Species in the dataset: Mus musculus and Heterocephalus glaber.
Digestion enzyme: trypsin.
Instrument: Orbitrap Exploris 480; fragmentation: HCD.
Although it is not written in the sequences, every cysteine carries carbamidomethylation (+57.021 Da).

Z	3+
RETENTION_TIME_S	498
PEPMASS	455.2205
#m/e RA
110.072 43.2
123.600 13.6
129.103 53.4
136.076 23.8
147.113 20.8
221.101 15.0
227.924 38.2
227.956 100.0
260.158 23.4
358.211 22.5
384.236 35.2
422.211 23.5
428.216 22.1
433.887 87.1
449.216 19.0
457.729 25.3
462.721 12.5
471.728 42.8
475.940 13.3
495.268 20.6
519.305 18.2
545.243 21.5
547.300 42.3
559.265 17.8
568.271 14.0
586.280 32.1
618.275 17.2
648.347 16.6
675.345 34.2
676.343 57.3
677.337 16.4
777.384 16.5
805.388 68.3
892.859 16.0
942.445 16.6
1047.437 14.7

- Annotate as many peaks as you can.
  {"y1": 147.11, "y3": 422.21, "y4": 559.27, "b3": 384.24, "b4": 547.30, "b5": 676.34, "b6": 805.39, "b7": 942.45, "b7^2": 471.73, "b8^2": 545.24, "y1-H2O": 129.10, "y3-CH4SO": 358.21, "y4-CH4SO": 495.27, "b7-H2O^2": 462.72, "a4": 519.31, "a5": 648.35, "p-CH4SO^3": 433.89, "p-H2O^3": 449.22, "imm H": 110.07, "imm Y": 136.08}

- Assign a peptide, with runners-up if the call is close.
  IRNYEEHM(+15.99)QK (99%)

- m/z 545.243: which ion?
  The identity of the m/z 545.243 peak is b8^2: the first 8 residues (IRNYEEHM), charge 2+.